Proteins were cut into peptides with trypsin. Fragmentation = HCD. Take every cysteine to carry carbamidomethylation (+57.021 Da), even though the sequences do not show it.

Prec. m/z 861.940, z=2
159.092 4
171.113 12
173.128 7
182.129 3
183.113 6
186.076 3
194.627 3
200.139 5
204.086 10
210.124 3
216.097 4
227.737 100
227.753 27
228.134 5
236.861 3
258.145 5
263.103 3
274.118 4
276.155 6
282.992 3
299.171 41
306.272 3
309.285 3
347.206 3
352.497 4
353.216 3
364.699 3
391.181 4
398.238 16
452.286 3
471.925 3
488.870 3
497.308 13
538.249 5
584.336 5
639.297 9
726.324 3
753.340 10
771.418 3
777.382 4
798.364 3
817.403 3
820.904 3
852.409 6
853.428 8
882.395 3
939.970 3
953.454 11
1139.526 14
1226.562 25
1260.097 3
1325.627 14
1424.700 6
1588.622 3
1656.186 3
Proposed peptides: {"GIQVVSWTVNTFDEK": 0.99}
PTMs: none; Chemical formula: C78H119N19O25; Matched intensity: 51%; Backbone bonds with an ion: 12 of 14; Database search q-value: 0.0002; Precursor neutral mass: 1721.865 Da; Order not shown by the fragments: G1-I2, E14-K15
Peak assignments: y2 = 276.155; y3 = 391.181; y4 = 538.249; y5 = 639.297; y6 = 753.340; y7 = 852.409; y8 = 953.454; y9 = 1139.526; y10 = 1226.562; y11 = 1325.627; y12 = 1424.700; b2 = 171.113; b3 = 299.171; b4 = 398.238; b5 = 497.308; b6 = 584.336; y2-18 = 258.145; precursor-17(2+) = 853.428; QV-28 internal = 200.139; NT internal = 216.097; QV internal = 228.134; FD internal = 263.103; SW internal = 274.118; Imm-W = 159.092